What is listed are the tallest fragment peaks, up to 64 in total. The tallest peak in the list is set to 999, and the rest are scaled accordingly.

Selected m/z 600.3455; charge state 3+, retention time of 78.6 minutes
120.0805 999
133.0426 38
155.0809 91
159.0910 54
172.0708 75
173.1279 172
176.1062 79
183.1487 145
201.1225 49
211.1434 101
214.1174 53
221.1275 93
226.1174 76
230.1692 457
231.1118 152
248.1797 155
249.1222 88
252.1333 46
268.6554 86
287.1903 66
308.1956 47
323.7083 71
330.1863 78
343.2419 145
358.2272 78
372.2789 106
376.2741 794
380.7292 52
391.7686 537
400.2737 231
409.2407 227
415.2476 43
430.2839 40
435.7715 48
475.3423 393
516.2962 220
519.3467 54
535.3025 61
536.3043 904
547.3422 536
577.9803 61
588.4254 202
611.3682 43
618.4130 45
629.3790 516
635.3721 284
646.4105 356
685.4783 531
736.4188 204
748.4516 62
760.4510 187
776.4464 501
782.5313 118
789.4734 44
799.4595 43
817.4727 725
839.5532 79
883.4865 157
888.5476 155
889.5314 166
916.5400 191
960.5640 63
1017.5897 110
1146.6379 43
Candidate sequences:
1. (+229.16)-GIFVNGVFTVC(+57.02)K(+229.16) - 99%
Mods: a TMT 6/10/11-plex tag on the N-terminus, carbamidomethylation on C11 and a TMT 6/10/11-plex tag on K12
Molecular formula: C78[13C]8H137N17[15N]2O20S
Cleavages seen: 11 of 11
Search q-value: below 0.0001
Precursor neutral mass: 1798.015 Da
Peak assignments:
120.0805 999 imm F
133.0426 38 imm C(cam)
155.0809 91 ?
159.0910 54 ?
172.0708 75 NG internal
173.1279 172 TV-CO internal
176.1062 79 ?
183.1487 145 ?
201.1225 49 TV internal
211.1434 101 ?
214.1174 53 VN internal
221.1275 93 FT-CO internal
226.1174 76 ?
230.1692 457 intact tag
231.1118 152 FT-H2O internal
248.1797 155 ?
249.1222 88 FT internal
252.1333 46 ?
268.6554 86 y2²⁺
287.1903 66 b1
308.1956 47 ?
323.7083 71 ?
330.1863 78 ?
343.2419 145 ?
358.2272 78 ?
372.2789 106 a2
376.2741 794 y1
380.7292 52 ?
391.7686 537 ?
400.2737 231 b2
409.2407 227 ?
415.2476 43 ?
430.2839 40 ?
435.7715 48 ?
475.3423 393 ?
516.2962 220 ?
519.3467 54 a3
535.3025 61 ?
536.3043 904 y2
547.3422 536 b3
577.9803 61 ?
588.4254 202 ?
611.3682 43 ?
618.4130 45 a4
629.3790 516 ?
635.3721 284 y3
646.4105 356 b4
685.4783 531 ?
736.4188 204 y4
748.4516 62 ?
760.4510 187 b5
776.4464 501 ?
782.5313 118 ?
789.4734 44 a6
799.4595 43 b6-H2O
817.4727 725 b6
839.5532 79 ?
883.4865 157 y5
888.5476 155 a7
889.5314 166 ?
916.5400 191 b7
960.5640 63 ?
1017.5897 110 ?
1146.6379 43 b9-H2O

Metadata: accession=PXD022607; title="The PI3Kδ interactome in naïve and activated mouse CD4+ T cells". Sample organism: Mus musculus. Sample details: material: CD4+ T cell blasts; extract: streptavidin affinity purification; mixed: p110δ-AviTag vs control pull-down, unstimulated vs TCR-stimulated. Cleavage enzyme: trypsin. Instrument: Q Exactive Plus (fragmentation by HCD).